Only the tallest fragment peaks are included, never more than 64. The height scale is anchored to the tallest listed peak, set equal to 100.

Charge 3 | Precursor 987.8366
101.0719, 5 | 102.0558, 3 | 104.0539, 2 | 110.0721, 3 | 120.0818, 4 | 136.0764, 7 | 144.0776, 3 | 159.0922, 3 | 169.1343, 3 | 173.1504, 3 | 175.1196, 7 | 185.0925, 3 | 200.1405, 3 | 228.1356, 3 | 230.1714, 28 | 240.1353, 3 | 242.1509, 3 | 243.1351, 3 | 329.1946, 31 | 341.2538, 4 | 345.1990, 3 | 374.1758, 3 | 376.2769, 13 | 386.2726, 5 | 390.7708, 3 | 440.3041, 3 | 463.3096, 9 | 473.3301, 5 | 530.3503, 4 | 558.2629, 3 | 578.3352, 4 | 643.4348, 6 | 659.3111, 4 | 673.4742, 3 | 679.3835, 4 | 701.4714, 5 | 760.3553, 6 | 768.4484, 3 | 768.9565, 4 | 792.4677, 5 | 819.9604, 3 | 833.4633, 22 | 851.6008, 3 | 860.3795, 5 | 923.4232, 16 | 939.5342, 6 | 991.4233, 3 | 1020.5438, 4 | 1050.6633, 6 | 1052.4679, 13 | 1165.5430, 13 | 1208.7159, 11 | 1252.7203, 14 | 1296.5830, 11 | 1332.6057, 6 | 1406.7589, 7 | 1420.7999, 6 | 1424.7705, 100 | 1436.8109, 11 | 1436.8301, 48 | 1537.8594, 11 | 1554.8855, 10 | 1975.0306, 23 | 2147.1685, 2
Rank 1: (+229.16)-RPILAVGNSDGDLQMLEYTTGGDGPR, probability 99%
Precursor error: +0.5 ppm
Order taken from the database: P2-A5, G7-N8, S9-D10, G11-D12, G21-D23, G24-P25
Fragment matches: 101.07 is Imm-Q; 102.06 is Imm-E; 104.05 is Imm-M; 136.08 is Imm-Y; 175.12 is y1+; 228.14 is int. AVG; 230.17 is cleaved tag; 242.15 is int. LQ; 243.14 is int. LE; 329.19 is y3+; 374.18 is int. MLE; 386.27 is b1+; 390.77 is b5++; 440.30 is b6++; 558.26 is y6+; 659.31 is y7+; 760.36 is y8+; 833.46 is b14++; 923.42 is y9+; 1050.66 is b8+; 1052.47 is y10+; 1165.54 is y11+; 1252.72 is b10+; 1296.58 is y12+; 1406.76 is b12-H2O+; 1424.77 is b12+; 1537.86 is b13+

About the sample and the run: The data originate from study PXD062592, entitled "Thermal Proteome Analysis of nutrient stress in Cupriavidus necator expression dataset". Derived from Cupriavidus necator H16. Conditions of this sample: strain: H16; material: cells. For digestion, trypsin was used. Acquired on Q Exactive. Note that fragments of known charge are reported as if singly charged.